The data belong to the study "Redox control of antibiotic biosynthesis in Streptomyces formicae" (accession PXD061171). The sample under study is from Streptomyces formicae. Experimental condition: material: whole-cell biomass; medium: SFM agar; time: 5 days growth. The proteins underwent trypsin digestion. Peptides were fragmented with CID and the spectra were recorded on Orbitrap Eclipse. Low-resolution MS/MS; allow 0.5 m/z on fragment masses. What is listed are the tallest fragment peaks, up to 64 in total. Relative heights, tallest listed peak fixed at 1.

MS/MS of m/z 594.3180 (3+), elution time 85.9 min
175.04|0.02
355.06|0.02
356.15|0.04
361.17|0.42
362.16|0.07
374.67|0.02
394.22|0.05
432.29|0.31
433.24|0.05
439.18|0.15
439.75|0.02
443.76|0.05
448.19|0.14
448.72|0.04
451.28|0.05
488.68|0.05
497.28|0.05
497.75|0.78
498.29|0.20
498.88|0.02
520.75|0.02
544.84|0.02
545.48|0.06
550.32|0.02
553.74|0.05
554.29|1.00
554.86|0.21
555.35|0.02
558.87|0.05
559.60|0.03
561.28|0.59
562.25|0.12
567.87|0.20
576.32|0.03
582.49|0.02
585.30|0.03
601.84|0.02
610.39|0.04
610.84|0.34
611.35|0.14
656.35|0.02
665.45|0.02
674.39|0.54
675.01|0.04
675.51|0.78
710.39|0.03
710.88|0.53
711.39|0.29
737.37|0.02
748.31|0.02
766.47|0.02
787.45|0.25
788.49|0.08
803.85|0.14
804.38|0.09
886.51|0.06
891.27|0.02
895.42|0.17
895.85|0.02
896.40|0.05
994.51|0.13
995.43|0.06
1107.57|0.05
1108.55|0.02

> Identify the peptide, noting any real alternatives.
* [TMTpro]-GTSDTEVLLEAWR 99%

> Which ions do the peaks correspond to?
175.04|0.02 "y1"
355.06|0.02 "?"
356.15|0.04 "?"
361.17|0.42 "y2"
362.16|0.07 "?"
374.67|0.02 "?"
394.22|0.05 "y6++"
432.29|0.31 "y3"
433.24|0.05 "y3 13C"
439.18|0.15 "b6-H2O++"
439.75|0.02 "?"
443.76|0.05 "y7++"
448.19|0.14 "b6++"
448.72|0.04 "?"
451.28|0.05 "?"
488.68|0.05 "?"
497.28|0.05 "?"
497.75|0.78 "b7++"
498.29|0.20 "?"
498.88|0.02 "?"
520.75|0.02 "?"
544.84|0.02 "?"
545.48|0.06 "b8-H2O++"
550.32|0.02 "b3"
553.74|0.05 "?"
554.29|1.00 "b8++"
554.86|0.21 "?"
555.35|0.02 "?"
558.87|0.05 "y9++"
559.60|0.03 "?"
561.28|0.59 "y4"
562.25|0.12 "y4 13C"
567.87|0.20 "?"
576.32|0.03 "?"
582.49|0.02 "?"
585.30|0.03 "?"
601.84|0.02 "b9-H2O++"
610.39|0.04 "?"
610.84|0.34 "b9++"
611.35|0.14 "?"
656.35|0.02 "?"
665.45|0.02 "b4"
674.39|0.54 "y5"
675.01|0.04 "?"
675.51|0.78 "b10++"
710.39|0.03 "y12++"
710.88|0.53 "?"
711.39|0.29 "?"
737.37|0.02 "?"
748.31|0.02 "?"
766.47|0.02 "b5"
787.45|0.25 "y6"
788.49|0.08 "y6 13C"
803.85|0.14 "b12++"
804.38|0.09 "?"
886.51|0.06 "y7"
891.27|0.02 "?"
895.42|0.17 "b6"
895.85|0.02 "?"
896.40|0.05 "?"
994.51|0.13 "b7"
995.43|0.06 "b7 13C"
1107.57|0.05 "b8"
1108.55|0.02 "b8 13C"